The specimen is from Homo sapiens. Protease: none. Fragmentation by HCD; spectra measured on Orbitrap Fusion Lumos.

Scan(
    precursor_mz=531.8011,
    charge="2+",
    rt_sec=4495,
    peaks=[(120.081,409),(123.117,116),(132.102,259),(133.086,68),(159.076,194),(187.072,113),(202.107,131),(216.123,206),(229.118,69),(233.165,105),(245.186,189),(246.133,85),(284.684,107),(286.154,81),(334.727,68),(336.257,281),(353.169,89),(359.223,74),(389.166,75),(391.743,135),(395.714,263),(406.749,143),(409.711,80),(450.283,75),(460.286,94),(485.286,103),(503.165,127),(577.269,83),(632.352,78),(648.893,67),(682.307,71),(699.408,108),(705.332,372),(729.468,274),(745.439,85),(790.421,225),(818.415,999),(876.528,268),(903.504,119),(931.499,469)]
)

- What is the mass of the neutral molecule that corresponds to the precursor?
  Result 1061.588 Da; calc: (m/z − 1.00728) × 2.

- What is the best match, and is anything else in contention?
  DAFSRQLLI (98%)

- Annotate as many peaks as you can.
  imm(F)	120.08
y1	132.10
a2	159.08
b2	187.07
y2	245.19
b6^2+	353.17
b7^2+	409.71
int(SRQL)	485.29
b5	577.27
b6	705.33
y6	729.47
a7	790.42
b7	818.42
y7	876.53
a8	903.50
b8	931.50